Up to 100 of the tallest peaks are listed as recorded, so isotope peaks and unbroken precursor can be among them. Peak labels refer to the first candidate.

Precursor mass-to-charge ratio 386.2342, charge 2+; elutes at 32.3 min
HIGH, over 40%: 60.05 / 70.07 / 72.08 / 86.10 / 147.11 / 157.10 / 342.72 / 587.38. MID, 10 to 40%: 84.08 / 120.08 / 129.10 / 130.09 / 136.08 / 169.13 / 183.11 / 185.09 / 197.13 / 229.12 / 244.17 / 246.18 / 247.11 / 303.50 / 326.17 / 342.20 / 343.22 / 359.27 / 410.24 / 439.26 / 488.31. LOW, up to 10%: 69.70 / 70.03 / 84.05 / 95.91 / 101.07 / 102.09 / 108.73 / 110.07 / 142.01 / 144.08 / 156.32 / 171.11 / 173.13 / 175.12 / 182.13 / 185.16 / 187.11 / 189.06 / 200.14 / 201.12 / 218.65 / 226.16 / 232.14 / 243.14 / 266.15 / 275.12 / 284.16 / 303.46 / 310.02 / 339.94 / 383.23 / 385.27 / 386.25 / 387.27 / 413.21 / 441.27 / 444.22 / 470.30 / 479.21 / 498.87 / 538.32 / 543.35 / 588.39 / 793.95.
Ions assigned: 147.11 -> y1 +K, 246.18 -> y2 +V, 359.27 -> y3 +L, 488.31 -> y4 +E, 587.38 -> y5 +V, 342.72 -> y6++ +P, 185.09 -> b2 +SP, 284.16 -> b3 +V, 413.21 -> b4 +E, 129.10 -> y1-H2O, 130.09 -> y1-NH3, 470.30 -> y4-H2O, 266.15 -> b3-H2O, 60.05 -> a1, 157.10 -> a2, 169.13 -> internal PV-CO, 197.13 -> internal PV, 201.12 -> internal VE-CO, 229.12 -> internal VE, 243.14 -> internal EL, 326.17 -> internal PVE, 342.20 -> internal VEL, 439.26 -> internal PVEL, 441.27 -> internal VELV, 538.32 -> internal PVELV, 70.07 -> imm P, 72.08 -> imm V, 84.05 -> imm E-H2O, 84.08 -> imm K-NH3, 86.10 -> imm L/I, 343.22 -> y6++ 13C
Suggested sequence: SPVELVK (high)
Elemental formula: C35H62N8O11
Theoretical neutral mass: 770.4538 Da
Precursor mass error: +0.1 ppm
Stretches of unproven order: none

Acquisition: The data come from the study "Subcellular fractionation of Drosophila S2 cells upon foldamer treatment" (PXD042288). The sample was taken from Drosophila melanogaster. Recorded for this sample: material: cultured cells; medium: Schneider's Drosophila medium; time: 48 h. Cleaved with trypsin. How were the spectra acquired? On Q Exactive HF, using HCD.